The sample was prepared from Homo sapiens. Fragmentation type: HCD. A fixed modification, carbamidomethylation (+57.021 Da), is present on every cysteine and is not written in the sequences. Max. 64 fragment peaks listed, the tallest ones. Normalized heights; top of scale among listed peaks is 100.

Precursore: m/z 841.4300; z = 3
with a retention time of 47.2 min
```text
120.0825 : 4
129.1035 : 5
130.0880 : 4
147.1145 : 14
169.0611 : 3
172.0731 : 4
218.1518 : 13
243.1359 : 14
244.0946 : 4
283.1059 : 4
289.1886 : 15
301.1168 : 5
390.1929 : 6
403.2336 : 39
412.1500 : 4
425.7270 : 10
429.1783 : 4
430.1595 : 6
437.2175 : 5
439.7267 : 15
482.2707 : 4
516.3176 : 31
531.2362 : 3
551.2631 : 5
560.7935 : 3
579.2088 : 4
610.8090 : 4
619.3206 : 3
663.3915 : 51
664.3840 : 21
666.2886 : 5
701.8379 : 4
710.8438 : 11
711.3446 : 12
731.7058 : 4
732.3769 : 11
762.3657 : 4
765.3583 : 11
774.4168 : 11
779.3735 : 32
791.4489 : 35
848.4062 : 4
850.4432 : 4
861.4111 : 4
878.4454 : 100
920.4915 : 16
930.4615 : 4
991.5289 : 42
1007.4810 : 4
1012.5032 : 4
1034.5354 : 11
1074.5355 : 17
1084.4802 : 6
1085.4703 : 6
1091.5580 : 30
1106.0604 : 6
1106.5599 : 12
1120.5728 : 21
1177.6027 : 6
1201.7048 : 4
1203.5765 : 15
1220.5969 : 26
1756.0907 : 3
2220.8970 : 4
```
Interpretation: (ac)-VRLGEHNIEVLEGNEQFINAAK
Match probability: 0.90
Modified residues: acetylation on the N-terminus; Formula: C110H176N32O36; Monoisotopic mass: 2521.2925 Da; Mass error: -9.6 ppm
Annotation: {"147.1145": "y1", "218.1518": "y2", "289.1886": "y3", "403.2336": "y4", "516.3176": "y5", "663.3915": "y6", "791.4489": "y7", "920.4915": "y8", "1034.5354": "y9", "1091.5580": "y10", "1220.5969": "y11", "610.8090": "y11²⁺", "129.1035": "y1-H2O", "130.0880": "y1-NH3", "774.4168": "y7-NH3", "1074.5355": "y10-NH3", "1203.5765": "y11-NH3", "172.0731": "GN internal", "243.1359": "IE internal", "244.0946": "NE internal", "283.1059": "EGN-H2O internal", "301.1168": "EGN internal", "429.1783": "GNEQ internal", "430.1595": "EGNE internal", "437.2175": "LGEH internal", "120.0825": "imm(F)"}